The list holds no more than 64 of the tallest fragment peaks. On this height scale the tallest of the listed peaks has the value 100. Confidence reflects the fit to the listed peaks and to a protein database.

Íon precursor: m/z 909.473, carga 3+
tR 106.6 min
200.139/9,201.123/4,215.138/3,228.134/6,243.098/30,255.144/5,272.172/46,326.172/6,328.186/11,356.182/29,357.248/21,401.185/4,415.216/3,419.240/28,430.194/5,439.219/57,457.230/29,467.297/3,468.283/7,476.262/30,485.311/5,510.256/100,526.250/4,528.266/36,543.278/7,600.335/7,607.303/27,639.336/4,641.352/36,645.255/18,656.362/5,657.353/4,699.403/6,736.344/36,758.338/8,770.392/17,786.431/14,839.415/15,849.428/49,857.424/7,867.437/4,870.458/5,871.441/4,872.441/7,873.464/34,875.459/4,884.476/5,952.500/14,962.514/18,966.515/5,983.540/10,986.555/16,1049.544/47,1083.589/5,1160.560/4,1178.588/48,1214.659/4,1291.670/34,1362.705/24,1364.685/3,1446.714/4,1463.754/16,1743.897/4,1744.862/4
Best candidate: NLSDLIDLVPSLCEDLLSSVDQPLK [99%]
Mods: none | Calculated mass: 2725.4096 Da | Bonds covered: 15 of 24 | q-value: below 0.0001 | From protein: F-actin-capping protein subunit beta (CAPZB, P47756) | Protein positions: 24-48 | Organism: Homo sapiens | Order not shown by the fragments: N1-L2, S3-D4, D7-L8, P10-L12, C13-E14, D15-L16, P23-K25
Annotation: 873.464 = y8 | 357.248 = y3 | 986.555 = y9 | 786.431 = y7 | 983.540 = b9 | 200.139 = a2 | 543.278 = b5 | 872.441 = y16^2 | 600.335 = y5 | 468.283 = y4-NH3 | 228.134 = b2 | 699.403 = y6 | 430.194 = b4 | 884.476 = b8 | 656.362 = b6 | 485.311 = y4 | 966.515 = b9-NH3 | 1083.589 = y20-H2O^2 | 1743.897 = y16 | 1446.714 = y13 | 1214.659 = y11 | 639.336 = b6-NH3 | 867.437 = b8-NH3 | 526.250 = b5-NH3 | 467.297 = y4-H2O

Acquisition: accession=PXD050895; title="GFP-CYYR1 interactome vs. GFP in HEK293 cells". This one is from Homo sapiens. Experimental condition: strain: HEK293; material: cell lysate; extract: GFP-Trap affinity pull-down. The protease used was trypsin. Instrument: Q Exactive HF-X; fragmentation: HCD.